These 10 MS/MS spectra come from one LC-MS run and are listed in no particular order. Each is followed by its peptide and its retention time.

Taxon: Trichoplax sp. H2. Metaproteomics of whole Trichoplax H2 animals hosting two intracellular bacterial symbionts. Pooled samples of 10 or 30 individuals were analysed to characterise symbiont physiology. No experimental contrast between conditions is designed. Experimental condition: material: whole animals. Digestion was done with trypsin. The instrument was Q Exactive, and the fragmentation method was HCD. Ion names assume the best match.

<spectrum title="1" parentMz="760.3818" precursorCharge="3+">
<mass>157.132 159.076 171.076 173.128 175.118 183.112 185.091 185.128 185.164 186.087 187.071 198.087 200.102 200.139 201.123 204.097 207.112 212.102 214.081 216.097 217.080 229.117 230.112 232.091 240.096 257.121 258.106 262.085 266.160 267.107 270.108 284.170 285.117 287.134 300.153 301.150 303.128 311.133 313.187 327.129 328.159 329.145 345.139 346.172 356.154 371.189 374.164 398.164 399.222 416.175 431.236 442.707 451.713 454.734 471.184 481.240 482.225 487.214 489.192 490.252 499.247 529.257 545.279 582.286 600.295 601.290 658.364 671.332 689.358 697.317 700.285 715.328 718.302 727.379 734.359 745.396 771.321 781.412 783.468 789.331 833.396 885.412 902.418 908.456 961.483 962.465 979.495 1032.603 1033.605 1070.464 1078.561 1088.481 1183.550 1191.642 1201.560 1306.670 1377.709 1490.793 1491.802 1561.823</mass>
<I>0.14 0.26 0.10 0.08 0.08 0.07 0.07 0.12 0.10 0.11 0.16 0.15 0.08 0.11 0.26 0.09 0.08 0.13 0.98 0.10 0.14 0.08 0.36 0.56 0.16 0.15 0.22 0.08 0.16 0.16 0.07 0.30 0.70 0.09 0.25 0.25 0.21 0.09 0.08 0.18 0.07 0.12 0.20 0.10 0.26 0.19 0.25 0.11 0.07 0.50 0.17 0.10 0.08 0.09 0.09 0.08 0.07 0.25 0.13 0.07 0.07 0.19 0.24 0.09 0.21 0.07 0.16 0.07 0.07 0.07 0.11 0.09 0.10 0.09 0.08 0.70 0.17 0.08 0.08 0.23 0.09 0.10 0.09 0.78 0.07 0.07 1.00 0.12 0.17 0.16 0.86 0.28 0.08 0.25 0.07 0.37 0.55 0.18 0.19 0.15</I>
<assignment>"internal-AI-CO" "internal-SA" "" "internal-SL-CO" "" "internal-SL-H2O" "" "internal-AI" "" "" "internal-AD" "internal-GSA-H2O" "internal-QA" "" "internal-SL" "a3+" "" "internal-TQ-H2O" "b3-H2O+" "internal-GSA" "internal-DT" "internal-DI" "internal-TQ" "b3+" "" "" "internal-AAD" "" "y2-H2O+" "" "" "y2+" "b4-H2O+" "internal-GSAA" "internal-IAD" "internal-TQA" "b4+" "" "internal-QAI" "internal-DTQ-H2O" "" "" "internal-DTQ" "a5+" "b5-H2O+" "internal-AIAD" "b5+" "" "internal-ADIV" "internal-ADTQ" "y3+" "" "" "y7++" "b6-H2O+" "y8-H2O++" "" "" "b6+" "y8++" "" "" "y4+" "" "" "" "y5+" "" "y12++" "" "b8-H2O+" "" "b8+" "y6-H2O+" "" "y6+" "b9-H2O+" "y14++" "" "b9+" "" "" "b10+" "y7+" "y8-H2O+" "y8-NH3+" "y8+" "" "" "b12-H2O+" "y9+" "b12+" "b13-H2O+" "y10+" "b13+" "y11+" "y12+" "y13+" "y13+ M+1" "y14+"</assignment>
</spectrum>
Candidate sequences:
1. SGSAADTQAIADIVAYSLNFHK	confident, 99%
Eluted at 411.9 min

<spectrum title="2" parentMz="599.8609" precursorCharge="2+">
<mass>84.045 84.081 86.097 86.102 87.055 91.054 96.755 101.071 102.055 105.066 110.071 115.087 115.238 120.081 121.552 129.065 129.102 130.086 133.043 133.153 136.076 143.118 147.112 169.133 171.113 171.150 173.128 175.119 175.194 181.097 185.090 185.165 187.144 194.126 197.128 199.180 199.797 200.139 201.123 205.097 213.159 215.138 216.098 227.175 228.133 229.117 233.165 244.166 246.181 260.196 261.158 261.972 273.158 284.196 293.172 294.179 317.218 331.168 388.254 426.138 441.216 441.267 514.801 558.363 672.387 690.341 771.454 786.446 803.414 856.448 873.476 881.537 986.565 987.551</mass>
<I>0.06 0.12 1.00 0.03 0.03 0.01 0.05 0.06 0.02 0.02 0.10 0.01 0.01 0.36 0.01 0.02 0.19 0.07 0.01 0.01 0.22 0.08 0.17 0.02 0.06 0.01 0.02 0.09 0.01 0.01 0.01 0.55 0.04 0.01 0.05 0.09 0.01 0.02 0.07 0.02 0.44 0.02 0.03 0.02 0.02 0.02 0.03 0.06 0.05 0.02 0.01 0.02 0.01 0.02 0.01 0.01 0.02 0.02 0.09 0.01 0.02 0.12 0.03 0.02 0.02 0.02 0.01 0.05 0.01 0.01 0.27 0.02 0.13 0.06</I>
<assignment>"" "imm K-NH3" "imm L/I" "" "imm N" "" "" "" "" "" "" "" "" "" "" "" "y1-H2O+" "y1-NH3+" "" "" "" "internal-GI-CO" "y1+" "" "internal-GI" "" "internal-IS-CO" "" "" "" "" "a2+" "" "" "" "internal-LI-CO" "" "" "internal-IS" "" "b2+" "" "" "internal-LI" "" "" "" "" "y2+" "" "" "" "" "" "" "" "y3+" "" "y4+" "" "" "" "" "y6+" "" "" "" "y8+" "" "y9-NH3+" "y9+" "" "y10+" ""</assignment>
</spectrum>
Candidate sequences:
1. VLISNNGIAAVK	confident, 99%
Eluted at 144.9 min

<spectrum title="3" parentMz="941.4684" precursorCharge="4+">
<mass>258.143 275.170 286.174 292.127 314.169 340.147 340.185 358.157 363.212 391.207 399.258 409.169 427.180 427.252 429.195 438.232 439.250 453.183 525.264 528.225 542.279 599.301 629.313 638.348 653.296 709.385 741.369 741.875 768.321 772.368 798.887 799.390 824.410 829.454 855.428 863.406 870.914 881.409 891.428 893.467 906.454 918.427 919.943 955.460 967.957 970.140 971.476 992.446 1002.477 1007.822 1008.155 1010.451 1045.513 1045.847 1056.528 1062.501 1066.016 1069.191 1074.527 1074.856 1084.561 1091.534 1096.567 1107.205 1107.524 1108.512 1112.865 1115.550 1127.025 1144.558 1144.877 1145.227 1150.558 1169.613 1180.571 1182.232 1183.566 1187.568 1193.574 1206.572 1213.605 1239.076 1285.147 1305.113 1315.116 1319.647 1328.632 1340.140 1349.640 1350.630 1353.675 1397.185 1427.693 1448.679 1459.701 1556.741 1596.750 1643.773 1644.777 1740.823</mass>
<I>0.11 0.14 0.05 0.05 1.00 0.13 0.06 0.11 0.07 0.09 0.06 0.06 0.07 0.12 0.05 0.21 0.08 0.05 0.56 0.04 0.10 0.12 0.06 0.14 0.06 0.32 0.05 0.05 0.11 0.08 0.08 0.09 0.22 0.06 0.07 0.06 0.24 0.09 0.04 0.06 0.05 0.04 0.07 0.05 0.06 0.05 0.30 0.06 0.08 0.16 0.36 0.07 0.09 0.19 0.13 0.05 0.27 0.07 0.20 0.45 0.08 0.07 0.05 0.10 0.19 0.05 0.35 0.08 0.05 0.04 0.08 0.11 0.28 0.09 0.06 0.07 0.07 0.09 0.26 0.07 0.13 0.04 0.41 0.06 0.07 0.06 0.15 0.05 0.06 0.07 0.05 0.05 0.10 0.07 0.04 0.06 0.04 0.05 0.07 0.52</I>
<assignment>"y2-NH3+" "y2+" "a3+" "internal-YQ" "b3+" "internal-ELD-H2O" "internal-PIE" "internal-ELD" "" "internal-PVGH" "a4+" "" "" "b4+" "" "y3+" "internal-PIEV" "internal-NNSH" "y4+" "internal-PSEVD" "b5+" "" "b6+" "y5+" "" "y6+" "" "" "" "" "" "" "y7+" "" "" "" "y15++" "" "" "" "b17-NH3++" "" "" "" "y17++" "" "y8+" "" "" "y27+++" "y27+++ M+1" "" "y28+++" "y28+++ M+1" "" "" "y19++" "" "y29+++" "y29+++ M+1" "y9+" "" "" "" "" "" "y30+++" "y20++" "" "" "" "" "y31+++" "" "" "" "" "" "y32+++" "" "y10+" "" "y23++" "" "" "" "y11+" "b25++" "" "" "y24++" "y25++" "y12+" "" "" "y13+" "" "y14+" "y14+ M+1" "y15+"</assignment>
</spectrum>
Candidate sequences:
1. ALELDSLNNSHPIEVPVGHPSEVDEIFDAISYQK	confident, 99%
Eluted at 411.4 min

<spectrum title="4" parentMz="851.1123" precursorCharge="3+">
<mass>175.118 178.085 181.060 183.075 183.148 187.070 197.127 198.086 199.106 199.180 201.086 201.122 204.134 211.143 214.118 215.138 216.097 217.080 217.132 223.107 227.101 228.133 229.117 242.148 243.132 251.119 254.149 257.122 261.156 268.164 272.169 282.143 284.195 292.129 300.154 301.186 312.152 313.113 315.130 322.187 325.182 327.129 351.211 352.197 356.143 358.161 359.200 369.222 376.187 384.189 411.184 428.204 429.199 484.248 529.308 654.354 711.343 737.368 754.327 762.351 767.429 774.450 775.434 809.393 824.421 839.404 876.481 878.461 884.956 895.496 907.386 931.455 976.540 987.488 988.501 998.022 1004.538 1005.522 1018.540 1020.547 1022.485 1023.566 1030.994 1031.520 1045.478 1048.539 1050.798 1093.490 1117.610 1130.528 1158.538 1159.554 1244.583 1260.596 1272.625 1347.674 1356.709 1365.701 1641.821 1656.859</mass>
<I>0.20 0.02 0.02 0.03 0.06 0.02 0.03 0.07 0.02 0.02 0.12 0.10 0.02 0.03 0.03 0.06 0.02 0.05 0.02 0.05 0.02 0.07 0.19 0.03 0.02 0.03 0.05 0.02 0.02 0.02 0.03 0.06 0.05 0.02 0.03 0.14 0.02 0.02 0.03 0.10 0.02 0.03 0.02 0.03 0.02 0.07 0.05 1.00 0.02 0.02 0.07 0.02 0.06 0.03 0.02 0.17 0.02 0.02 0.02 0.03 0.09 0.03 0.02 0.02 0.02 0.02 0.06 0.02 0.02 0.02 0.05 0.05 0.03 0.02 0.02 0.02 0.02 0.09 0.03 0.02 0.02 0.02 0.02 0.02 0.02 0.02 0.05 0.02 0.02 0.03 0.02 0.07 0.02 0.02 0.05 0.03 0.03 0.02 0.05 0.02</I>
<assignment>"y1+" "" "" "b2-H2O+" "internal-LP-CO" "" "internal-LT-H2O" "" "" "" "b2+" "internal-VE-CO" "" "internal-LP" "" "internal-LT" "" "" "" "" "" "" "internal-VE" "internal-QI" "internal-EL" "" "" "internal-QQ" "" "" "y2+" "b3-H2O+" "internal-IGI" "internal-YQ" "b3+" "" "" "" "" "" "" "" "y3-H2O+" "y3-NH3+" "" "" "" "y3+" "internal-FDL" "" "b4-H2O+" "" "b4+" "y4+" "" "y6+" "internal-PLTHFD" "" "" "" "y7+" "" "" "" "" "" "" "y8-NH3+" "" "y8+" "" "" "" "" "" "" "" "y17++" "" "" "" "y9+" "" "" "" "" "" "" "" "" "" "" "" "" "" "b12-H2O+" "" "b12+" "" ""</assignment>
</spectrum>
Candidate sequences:
1. EAVELPLTHFDLYQQIGIDPPR	confident, 99%
Eluted at 407.6 min

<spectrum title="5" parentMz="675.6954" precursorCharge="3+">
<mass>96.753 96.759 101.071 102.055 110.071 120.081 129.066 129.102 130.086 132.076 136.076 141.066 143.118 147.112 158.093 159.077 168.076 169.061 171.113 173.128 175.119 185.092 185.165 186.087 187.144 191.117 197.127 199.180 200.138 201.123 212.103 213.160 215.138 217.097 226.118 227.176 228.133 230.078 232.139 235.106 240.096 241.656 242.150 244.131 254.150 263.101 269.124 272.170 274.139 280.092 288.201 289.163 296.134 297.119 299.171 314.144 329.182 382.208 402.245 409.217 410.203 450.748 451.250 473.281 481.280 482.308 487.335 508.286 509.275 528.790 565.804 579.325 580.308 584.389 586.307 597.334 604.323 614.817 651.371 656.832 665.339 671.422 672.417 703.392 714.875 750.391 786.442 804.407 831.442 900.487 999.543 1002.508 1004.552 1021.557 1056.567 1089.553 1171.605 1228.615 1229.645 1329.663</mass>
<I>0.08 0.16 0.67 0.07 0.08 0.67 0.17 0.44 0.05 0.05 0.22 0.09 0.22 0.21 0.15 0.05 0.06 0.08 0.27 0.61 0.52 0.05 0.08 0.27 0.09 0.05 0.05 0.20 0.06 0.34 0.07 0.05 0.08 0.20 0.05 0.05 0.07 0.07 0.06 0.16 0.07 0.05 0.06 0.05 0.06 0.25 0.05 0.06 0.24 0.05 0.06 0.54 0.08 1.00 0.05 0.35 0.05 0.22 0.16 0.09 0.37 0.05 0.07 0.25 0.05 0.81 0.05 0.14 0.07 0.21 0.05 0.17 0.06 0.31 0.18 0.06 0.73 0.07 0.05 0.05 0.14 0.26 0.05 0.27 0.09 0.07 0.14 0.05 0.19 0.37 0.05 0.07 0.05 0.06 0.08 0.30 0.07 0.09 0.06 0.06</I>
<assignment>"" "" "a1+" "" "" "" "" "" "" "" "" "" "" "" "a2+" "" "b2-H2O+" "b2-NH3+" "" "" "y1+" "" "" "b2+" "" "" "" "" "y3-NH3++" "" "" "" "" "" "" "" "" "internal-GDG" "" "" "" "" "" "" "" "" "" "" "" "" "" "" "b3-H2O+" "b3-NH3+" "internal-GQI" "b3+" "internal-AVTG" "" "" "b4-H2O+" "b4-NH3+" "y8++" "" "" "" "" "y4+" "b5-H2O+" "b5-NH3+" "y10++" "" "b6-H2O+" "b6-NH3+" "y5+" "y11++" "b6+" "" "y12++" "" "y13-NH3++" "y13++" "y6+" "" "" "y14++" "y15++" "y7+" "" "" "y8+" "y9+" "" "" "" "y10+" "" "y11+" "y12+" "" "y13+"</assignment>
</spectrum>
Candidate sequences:
1. QGQIVAVTGDGVNDSPALKR	confident, 99%
Further peaks fit a co-eluting peptide: FDSGNQVMAIGGR, 2+, precursor 676.32. Ions: y2+ 232.139, b2+ 263.101, y3+ 289.163, y4+ 402.245, y5+ 473.281, y6+ 604.323, y7+ 703.392, y8+ 831.442, y10+ 1002.508
Eluted at 144.8 min

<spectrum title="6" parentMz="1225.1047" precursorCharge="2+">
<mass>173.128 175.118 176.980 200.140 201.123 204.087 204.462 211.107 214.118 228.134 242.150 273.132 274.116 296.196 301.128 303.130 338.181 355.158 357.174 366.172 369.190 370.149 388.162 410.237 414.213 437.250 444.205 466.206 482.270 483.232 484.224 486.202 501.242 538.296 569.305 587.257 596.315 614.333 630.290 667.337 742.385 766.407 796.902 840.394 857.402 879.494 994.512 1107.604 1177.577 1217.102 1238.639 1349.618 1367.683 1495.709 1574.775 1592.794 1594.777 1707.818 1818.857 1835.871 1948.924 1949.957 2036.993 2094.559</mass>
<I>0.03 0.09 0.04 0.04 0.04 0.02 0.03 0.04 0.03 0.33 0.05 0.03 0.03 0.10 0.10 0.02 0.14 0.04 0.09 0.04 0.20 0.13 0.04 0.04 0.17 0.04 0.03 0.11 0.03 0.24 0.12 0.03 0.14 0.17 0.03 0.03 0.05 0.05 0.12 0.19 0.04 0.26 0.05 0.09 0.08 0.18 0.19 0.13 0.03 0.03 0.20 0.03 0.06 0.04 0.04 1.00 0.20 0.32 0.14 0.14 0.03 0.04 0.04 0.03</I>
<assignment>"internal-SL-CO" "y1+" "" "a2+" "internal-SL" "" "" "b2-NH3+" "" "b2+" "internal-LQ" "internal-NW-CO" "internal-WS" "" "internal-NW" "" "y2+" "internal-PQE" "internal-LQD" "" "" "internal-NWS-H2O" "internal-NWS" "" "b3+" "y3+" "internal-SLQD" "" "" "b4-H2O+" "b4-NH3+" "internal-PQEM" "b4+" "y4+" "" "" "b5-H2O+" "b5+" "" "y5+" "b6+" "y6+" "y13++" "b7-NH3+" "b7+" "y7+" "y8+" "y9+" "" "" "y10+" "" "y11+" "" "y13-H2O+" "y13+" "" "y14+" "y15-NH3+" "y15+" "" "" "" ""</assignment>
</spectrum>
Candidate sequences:
1. INWSLQDPQEMIDIVETVYR	confident, 99%
Eluted at 418.3 min

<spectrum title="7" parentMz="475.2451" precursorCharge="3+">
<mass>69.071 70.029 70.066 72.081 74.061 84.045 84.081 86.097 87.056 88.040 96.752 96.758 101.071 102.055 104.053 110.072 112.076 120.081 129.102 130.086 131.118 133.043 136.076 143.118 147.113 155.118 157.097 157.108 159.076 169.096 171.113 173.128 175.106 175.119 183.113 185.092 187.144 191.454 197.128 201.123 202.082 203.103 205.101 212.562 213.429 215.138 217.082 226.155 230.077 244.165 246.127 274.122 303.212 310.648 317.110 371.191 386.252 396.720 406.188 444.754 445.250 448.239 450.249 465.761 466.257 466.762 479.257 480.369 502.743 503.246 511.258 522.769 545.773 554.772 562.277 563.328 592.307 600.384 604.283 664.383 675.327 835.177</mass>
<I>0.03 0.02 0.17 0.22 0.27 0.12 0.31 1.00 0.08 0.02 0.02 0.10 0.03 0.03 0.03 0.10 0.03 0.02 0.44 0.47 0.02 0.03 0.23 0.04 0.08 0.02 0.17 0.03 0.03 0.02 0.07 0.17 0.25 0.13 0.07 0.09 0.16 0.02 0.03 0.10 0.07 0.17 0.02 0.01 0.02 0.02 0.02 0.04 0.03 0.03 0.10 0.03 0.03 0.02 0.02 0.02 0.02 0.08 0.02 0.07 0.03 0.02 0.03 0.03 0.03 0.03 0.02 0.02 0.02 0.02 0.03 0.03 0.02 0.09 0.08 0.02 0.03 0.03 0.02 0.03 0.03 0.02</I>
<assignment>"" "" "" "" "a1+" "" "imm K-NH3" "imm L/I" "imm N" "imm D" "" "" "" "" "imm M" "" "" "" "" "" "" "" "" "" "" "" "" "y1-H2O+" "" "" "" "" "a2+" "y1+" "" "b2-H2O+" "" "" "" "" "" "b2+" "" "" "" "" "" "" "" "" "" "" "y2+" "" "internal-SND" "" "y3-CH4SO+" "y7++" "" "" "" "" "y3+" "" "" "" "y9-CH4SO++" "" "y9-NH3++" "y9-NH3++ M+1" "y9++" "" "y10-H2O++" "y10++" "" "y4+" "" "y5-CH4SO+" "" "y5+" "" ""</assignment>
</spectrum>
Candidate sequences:
1. TTISNDGATIM(+15.99)KR	confident, 99%
Eluted at 50.8 min

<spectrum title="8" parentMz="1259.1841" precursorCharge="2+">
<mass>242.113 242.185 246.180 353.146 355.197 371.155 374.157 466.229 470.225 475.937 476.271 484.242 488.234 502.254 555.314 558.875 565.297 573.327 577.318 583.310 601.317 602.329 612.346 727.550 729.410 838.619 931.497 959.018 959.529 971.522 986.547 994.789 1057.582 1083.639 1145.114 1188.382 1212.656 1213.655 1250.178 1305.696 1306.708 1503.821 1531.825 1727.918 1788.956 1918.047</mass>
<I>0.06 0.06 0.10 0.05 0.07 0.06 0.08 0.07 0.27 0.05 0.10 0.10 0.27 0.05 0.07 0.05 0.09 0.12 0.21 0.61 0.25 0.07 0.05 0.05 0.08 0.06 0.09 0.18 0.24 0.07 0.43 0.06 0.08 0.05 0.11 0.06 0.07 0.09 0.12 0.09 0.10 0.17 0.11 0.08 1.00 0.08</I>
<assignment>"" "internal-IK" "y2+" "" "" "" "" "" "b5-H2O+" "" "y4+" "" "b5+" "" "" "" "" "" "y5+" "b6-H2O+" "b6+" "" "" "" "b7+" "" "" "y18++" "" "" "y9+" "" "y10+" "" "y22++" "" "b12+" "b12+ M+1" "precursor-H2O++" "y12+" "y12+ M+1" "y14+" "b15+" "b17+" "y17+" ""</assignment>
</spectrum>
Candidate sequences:
1. VETGTIKPGMVVTFAPVNVTTEVK	confident, 99%
Eluted at 371.9 min

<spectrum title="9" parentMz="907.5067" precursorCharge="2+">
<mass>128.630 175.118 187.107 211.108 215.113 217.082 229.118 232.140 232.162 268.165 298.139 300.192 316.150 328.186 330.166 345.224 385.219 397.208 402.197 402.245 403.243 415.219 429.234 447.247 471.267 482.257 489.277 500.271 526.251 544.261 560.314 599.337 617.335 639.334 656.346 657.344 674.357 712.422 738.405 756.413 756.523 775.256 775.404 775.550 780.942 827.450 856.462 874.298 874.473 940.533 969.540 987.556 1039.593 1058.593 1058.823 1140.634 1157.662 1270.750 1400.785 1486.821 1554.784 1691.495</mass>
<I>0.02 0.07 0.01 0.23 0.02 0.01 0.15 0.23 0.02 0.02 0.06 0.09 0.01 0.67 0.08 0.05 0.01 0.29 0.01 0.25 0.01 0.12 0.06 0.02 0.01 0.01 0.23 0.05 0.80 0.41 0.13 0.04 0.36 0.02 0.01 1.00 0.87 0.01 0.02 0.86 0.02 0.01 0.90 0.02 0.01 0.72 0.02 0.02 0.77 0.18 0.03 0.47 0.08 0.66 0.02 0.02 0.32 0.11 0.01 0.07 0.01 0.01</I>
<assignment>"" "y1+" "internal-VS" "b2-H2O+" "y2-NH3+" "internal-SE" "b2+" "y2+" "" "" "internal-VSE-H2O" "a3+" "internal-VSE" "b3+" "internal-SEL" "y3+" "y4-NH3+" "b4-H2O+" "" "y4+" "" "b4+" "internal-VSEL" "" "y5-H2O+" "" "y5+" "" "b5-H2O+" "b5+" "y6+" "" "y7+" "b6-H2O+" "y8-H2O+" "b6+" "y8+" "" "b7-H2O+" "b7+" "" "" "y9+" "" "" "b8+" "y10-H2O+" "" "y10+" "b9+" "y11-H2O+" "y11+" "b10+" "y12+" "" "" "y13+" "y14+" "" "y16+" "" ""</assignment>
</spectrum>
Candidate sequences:
1. (+42.01)-SVVSELVALVTGGASGLGR	confident, 99%
Eluted at 446.0 min

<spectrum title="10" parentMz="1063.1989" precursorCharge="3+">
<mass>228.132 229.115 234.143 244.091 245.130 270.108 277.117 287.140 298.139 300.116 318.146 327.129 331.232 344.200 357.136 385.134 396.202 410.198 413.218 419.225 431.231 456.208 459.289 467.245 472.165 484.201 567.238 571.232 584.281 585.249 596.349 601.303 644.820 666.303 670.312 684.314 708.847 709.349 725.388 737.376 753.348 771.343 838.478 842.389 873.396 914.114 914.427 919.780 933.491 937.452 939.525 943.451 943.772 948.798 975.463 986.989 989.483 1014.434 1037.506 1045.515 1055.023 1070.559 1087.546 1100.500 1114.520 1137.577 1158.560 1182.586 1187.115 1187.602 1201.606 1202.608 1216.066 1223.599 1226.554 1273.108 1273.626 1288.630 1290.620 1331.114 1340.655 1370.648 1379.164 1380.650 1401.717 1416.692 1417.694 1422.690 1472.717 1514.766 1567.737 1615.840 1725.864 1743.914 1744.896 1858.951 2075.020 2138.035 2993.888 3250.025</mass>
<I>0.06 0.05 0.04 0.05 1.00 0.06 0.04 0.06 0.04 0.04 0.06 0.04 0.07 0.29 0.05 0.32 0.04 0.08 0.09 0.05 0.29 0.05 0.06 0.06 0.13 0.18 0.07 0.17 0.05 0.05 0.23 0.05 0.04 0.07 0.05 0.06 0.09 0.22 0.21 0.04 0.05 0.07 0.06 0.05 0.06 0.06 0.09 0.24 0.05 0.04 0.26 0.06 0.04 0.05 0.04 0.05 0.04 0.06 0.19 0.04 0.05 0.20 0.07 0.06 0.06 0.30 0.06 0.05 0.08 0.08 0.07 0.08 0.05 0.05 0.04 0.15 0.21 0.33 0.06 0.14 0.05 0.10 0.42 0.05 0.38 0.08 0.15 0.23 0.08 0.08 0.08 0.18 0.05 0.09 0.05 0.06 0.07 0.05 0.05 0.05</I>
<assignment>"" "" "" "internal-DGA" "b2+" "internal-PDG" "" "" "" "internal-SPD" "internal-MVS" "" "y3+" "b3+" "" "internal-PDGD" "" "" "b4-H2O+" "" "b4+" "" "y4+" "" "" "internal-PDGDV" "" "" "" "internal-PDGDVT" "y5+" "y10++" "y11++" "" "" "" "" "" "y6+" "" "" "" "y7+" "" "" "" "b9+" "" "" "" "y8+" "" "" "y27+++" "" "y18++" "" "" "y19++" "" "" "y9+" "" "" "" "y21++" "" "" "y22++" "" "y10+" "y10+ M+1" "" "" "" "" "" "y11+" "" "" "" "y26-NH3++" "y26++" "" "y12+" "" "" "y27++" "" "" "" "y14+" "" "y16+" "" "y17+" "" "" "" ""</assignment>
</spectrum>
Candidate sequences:
1. IMVSPDGDVTVTNDGATILSMMTIEHQIAK	confident, 99%
Eluted at 411.3 min